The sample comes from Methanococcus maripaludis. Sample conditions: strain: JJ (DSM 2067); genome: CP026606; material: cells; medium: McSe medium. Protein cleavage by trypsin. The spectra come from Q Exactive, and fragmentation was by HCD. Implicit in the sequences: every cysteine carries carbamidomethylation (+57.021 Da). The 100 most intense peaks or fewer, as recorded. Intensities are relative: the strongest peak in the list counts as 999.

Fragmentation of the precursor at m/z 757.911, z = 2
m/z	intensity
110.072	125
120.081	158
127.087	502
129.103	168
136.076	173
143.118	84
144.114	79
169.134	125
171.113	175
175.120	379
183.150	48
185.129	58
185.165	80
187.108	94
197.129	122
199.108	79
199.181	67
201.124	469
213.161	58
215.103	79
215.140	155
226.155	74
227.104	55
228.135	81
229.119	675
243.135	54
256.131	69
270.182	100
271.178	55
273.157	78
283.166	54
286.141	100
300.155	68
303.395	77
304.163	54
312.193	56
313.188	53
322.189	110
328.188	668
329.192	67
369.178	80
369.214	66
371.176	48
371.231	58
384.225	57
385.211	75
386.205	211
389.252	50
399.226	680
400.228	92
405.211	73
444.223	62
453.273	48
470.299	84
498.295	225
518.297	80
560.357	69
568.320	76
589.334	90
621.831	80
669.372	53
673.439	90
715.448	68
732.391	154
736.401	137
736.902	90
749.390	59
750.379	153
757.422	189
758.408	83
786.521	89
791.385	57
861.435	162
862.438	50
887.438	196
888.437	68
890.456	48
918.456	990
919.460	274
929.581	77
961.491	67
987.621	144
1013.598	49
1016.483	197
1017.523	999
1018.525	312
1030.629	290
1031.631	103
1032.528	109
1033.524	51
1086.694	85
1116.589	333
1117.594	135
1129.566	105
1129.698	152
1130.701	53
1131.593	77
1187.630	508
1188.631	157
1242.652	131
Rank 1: DLVAVVGEE[+14.0157]ALTER
Est. probability: 0.90
Modifications: methylation on E9 | Molecular formula: C65H111N17O24 | Explained intensity: 59% | Bonds covered: 12 of 13 | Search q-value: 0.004 | Protein: A-type ATP synthase subunit B (atpB, Q6LYE6) | Position in protein: 389-402 | Observed mass: 1513.807 Da | Residues whose order the peaks leave open: D1-L2
Marked peaks: y1 (175.120) | y2 (304.163) | y3 (405.211) | y4 (518.297) | y5 (589.334) | y6 (732.391) | y7 (861.435) | y8 (918.456) | y9 (1017.523) | y10 (1116.589) | y11 (1187.630) | b2 (229.119) | b3 (328.188) | b4 (399.226) | b5 (498.295) | a2 (201.124) | a4 (371.231) | a5 (470.299) | prec-17(2+) (749.390) | int(VA-28) (143.118) | int(VA) (171.113) | int(AL) (185.129) | int(LV-28) (185.165) | int(E[+14.0157]A-28) (187.108) | int(LT-18) (197.129) | int(LV) (213.161) | int(E[+14.0157]A) (215.103) | int(LT) (215.140) | int(VAV) (270.182) | int(VGE) (286.141) | int(VVGE) (385.211) | b3 iso1 (329.192) | b4 iso1 (400.228) | y7 iso1 (862.438) | y8 iso1 (919.460) | y9 iso1 (1018.525) | y10 iso1 (1117.594) | y11 iso1 (1188.631)